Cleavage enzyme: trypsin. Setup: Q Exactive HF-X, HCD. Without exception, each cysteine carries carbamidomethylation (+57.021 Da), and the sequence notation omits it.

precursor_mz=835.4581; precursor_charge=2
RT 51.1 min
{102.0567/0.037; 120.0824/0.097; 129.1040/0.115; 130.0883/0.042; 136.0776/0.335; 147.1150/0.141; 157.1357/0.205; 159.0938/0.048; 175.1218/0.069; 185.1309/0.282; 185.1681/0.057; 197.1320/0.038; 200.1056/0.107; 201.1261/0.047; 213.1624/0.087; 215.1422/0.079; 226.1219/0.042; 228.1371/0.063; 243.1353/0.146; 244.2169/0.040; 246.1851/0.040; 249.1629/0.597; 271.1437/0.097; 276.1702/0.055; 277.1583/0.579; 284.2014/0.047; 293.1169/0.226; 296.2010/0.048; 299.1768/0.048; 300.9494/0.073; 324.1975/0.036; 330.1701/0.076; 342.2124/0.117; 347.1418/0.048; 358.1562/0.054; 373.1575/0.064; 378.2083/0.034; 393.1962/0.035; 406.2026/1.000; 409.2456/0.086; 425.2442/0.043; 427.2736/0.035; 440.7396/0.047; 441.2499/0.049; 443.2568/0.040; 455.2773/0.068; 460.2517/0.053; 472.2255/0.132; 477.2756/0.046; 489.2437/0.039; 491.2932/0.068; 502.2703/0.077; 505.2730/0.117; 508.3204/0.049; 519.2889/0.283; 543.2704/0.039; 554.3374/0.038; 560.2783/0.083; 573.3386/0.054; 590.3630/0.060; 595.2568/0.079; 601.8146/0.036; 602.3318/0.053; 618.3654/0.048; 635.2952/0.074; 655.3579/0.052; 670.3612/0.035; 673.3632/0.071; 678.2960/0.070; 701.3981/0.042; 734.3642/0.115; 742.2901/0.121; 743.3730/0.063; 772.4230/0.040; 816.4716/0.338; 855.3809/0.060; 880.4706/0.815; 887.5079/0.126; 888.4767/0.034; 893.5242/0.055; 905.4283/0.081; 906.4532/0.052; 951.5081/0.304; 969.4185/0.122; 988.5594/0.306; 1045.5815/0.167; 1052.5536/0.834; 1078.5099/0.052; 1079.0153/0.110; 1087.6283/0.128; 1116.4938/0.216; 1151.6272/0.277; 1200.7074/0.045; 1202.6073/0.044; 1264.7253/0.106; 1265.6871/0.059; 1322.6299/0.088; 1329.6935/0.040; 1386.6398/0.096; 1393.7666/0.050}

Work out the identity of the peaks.
- 147.12: y1
- 246.19: y2
- 409.25: y3
- 508.32: y4
- 655.36: y5
- 880.47: y7
- 440.74: y7^2
- 951.51: y8
- 1052.55: y9
- 1151.63: y10
- 1264.73: y11
- 1393.77: y12
- 277.16: b2
- 406.20: b3
- 519.29: b4
- 129.10: y1-18
- 130.09: y1-17
- 491.29: y4-17
- 816.47: y7-64
- 887.51: y8-64
- 988.56: y9-64
- 1087.63: y10-64
- 1200.71: y11-64
- 701.40: b6-18
- 249.16: a2
- 378.21: a3
- 185.17: internal LV-28
- 201.13: internal VT
- 213.16: internal LV
- 215.14: internal EL-28
- 226.12: internal PQ
- 243.14: internal EL
- 293.12: internal YE
- 373.16: internal PQM(+15.99)
- 443.26: internal ELVT
- 472.23: internal PQM(+15.99)V
- 505.27: internal YELV
- 635.30: internal PQM(+15.99)VY
- 734.36: internal PQM(+15.99)VYV
- 102.06: imm E
- 136.08: imm Y

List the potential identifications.
* LYELVTAPQM(+15.99)VYVK [0.99]

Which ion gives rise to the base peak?
Ion b3 is the peak at m/z 406.2026: the first 3 residues (LYE), charge 1+.

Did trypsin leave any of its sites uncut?
Missed sites: 0.

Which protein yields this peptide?
MapZ extracellular domain-containing protein (RAK27_18605, A0AAW9KBY0, Carnobacterium maltaromaticum), residues 98 to 111.